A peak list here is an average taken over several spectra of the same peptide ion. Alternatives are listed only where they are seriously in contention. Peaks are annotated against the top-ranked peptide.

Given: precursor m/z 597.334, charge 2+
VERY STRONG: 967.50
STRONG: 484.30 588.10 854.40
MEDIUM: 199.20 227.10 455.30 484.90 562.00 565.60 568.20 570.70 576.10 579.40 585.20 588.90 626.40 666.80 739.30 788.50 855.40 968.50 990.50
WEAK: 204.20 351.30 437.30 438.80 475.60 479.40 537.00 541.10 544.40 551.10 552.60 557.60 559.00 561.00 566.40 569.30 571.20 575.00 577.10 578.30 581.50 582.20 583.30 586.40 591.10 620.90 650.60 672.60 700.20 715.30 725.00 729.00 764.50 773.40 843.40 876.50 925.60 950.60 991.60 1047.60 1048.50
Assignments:
199.20 → a2
204.20 → y2
227.10 → b2
351.30 → y3
437.30 → b4-H2O
455.30 → b4
484.30 → y8++
588.10 → precursor-H2O++
626.40 → y5
715.30 → b6
739.30 → y6
843.40 → b7
854.40 → y7
855.40 → y7 iso1
967.50 → y8
968.50 → y8 iso1
990.50 → b8
991.60 → b8 iso1
1047.60 → b9
1048.50 → b9 iso1
Best hit: IIIDLM(ox)QFGK
ID confidence: near certain
Modified residues: oxidation on M6
Chemical formula: C55H92N12O15S
Intensity explained: 60%
Bonds covered: 8 of 9
Protein: Probable nucleolar pre-ribosomal-associated protein 2 (urb2, Q09804)
Position in protein: 815-824
Protein's organism: Schizosaccharomyces pombe
Order taken from the database: none

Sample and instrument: Species: Schizosaccharomyces pombe. The fragmentation method was CID. Fragment tolerance: 0.5 m/z.